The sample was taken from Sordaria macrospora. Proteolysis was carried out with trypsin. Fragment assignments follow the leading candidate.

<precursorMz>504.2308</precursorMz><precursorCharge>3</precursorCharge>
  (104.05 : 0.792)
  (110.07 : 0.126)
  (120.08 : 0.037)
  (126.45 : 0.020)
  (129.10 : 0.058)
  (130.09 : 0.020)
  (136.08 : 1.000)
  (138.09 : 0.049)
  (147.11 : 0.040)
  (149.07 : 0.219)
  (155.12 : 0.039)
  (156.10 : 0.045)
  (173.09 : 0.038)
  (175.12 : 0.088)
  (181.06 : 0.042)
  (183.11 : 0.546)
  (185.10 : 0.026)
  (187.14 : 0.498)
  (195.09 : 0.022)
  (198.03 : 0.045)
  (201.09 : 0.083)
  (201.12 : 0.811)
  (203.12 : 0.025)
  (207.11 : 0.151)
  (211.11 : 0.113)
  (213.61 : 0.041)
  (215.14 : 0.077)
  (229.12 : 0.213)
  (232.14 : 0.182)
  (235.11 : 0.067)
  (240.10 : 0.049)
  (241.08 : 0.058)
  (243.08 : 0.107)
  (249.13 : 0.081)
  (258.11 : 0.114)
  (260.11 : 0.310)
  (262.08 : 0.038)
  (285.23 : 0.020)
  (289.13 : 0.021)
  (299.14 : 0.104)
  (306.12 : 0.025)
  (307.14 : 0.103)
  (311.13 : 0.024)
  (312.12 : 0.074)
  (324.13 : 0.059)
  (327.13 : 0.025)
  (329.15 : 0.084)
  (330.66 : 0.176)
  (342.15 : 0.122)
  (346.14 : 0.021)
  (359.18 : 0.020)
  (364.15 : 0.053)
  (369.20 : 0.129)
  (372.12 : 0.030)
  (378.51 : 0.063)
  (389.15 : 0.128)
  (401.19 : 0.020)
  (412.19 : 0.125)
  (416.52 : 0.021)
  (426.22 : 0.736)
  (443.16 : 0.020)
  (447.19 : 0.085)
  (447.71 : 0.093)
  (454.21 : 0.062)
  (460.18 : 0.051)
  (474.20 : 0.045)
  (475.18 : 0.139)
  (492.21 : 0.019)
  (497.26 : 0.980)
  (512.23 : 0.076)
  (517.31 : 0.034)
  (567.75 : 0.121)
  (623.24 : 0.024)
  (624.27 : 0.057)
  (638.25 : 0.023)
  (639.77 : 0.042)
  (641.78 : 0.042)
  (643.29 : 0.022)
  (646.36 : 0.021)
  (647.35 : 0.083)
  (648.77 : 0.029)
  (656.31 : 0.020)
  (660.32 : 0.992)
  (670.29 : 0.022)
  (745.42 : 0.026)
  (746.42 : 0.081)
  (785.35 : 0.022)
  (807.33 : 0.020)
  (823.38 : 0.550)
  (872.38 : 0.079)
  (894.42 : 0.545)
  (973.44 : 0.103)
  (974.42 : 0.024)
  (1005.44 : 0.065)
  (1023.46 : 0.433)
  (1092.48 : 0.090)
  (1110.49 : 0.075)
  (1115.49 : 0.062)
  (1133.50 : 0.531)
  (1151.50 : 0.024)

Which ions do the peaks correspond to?
175.12 [y(1)] | 232.14 [y(2)] | 369.20 [y(3)] | 185.10 [y(3)²⁺] | 426.22 [y(4)] | 213.61 [y(4)²⁺] | 497.26 [y(5)] | 249.13 [y(5)²⁺] | 660.32 [y(6)] | 330.66 [y(6)²⁺] | 823.38 [y(7)] | 412.19 [y(7)²⁺] | 894.42 [y(8)] | 447.71 [y(8)²⁺] | 1023.46 [y(9)] | 512.23 [y(9)²⁺] | 641.78 [y(11)²⁺] | 229.12 [b(2)] | 643.29 [y(6)-NH3] | 1005.44 [y(9)-H2O] | 1133.50 [y(10)-H2O] | 567.75 [y(10)-NH3²⁺] | 211.11 [b(2)-H2O] | 342.15 [b(3)-H2O] | 670.29 [b(6)-H2O] | 201.12 [a(2)] | 173.09 [internal-EA-CO] | 195.09 [internal-GH] | 201.09 [internal-EA] | 207.11 [internal-AY-CO] | 235.11 [internal-AY] | 240.10 [internal-QE-H2O] | 258.11 [internal-QE] | 260.11 [internal-MQ] | 299.14 [internal-YY-CO] | 311.13 [internal-QEA-H2O] | 327.13 [internal-YY] | 329.15 [internal-QEA] | 346.14 [internal-EAY-H2O] | 359.18 [internal-VMQ] | 364.15 [internal-EAY] | 389.15 [internal-MQE] | 460.18 [internal-MQEA] | 492.21 [internal-QEAY] | 104.05 [imm(M)] | 110.07 [imm(H)] | 136.08 [imm(Y)]

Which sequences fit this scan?
EVMQEAYYAGHGR
Confidence: 0.99
Further peaks fit a co-eluting peptide: TLADHTSETTFC[Carbamidomethyl]K, 3+, precursor 504.23. Ions: 147.11 [y(1)] | 215.14 [b(2)] | 307.14 [y(2)] | 454.21 [y(3)] | 656.31 [y(5)] | 785.35 [y(6)] | 872.38 [y(7)] | 1110.49 [y(9)]